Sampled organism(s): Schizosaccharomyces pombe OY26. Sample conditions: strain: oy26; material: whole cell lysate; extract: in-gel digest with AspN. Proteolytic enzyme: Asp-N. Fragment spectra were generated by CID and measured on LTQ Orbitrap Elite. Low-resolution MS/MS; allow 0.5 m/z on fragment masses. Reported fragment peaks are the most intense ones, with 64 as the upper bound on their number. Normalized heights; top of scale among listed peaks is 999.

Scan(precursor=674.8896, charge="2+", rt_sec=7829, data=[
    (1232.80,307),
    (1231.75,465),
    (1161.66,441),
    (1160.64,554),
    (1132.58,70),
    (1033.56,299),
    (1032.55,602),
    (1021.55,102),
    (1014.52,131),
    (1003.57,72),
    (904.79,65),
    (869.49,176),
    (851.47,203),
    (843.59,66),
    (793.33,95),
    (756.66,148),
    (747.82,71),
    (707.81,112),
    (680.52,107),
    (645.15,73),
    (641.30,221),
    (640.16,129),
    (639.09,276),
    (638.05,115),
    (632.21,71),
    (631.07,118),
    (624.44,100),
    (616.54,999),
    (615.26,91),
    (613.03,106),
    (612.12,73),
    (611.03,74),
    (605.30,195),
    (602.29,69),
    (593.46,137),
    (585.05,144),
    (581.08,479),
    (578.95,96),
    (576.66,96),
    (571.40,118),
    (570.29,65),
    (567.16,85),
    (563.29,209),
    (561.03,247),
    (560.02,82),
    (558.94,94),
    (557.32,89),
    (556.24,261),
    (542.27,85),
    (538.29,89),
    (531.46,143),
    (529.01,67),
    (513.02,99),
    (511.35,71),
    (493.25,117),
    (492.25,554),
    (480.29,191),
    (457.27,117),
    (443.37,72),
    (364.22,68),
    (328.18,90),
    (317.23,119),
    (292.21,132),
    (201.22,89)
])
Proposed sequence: DLVDLLSLYKAV (confidence 99%)
Modifications: none
Formula: C63H105N13O19
Theoretical neutral mass: 1347.7650 Da
Cleavages seen: 10 of 11
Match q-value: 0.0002
From protein: Homocitrate synthase, mitochondrial (lys4, Q9Y823)
Species: Schizosaccharomyces pombe
Residues whose order the peaks leave open: D1-L2
Identified fragments:
ion	m/z
y(3)	317.23
y(4)	480.29
y(5)	593.46
y(6)	680.52
y(9)	1021.55
y(9)^2	511.35
y(10)^2	561.03
b(3)	328.18
b(4)	443.37
b(5)	556.24
b(8)	869.49
b(9)	1032.55
b(10)	1160.64
b(10)^2	581.08
b(11)	1231.75
b(11)^2	616.54
y(9)-H2O	1003.57
b(5)-H2O	538.29
b(8)-H2O	851.47
b(9)-H2O	1014.52
a(2)	201.22
a(10)	1132.58
b(5) M+1	557.32
b(9) M+1	1033.56
b(10) M+1	1161.66
b(11) M+1	1232.80